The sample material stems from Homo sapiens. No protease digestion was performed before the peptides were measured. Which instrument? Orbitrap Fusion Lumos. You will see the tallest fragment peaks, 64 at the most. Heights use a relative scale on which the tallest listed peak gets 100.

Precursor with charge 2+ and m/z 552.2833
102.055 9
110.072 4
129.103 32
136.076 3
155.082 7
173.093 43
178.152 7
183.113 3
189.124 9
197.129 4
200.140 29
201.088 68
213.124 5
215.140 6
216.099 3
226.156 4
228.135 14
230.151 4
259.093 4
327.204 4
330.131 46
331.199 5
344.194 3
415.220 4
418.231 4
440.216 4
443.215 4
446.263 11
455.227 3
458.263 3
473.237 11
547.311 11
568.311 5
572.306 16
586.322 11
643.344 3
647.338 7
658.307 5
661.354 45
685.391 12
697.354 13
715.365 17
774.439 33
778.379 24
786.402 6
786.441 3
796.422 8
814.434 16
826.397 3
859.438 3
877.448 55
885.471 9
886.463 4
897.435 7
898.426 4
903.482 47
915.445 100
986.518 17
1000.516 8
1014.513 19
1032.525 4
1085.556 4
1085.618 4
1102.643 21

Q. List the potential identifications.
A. AEEINTKEVA, 0.99

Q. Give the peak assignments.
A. 102.06 (immonium E), 173.09 (a2+), 189.12 (y2+), 200.14 (internal IN-CO), 201.09 (b2+), 216.10 (internal NT), 228.14 (internal IN), 230.15 (internal TK), 259.09 (internal EE), 330.13 (b3+), 344.19 (internal NTK), 415.22 (a4+), 443.22 (b4+), 446.26 (y4+), 458.26 (internal TKEV), 473.24 (internal NTKE), 547.31 (y5+), 643.34 (y6-H2O+), 658.31 (b6+), 661.35 (y6+), 774.44 (y7+), 786.40 (b7+), 885.47 (y8-H2O+), 886.46 (y8-NH3+), 897.44 (b8-H2O+), 898.43 (b8-NH3+), 903.48 (y8+), 915.45 (b8+), 986.52 (a9+), 1014.51 (b9+), 1032.53 (y9+)

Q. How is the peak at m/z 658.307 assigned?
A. That's b6+ at m/z 658.307, in other words the first 6 residues (AEEINT), charge 1+.